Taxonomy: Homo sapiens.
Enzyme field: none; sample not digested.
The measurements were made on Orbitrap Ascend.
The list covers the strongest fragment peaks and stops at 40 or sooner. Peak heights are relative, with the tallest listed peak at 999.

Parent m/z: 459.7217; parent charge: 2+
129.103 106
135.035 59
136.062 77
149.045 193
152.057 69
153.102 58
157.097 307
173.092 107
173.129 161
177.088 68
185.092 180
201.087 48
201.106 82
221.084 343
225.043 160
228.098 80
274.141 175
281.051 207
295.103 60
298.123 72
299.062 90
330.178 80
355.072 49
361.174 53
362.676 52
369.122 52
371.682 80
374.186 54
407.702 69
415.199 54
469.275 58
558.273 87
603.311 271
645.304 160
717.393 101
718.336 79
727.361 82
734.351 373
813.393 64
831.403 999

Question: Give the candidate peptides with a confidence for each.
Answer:
1) SPMNKSPSA: 99%

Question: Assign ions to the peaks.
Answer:
177.09: y2
274.14: y3
361.17: y4
603.31: y6
734.35: y7
831.40: y8
185.09: b2
558.27: b5
645.30: b6
371.68: b7(2+)
415.20: b8(2+)
813.39: y8-H2O
298.12: b3-H2O
362.68: b7-H2O(2+)
157.10: a2
330.18: NKS internal
374.19: MNK internal

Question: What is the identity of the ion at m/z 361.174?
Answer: m/z 361.174 is due to y4, that is, the last 4 residues (SPSA), charge 1+.

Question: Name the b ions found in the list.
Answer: b2, b5, b6, b7 and b8.

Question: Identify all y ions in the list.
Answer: y2, y3, y4, y6, y7 and y8.

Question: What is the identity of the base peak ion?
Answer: mz=831.403; ion=y8; description=the last 8 residues (PMNKSPSA), charge 1+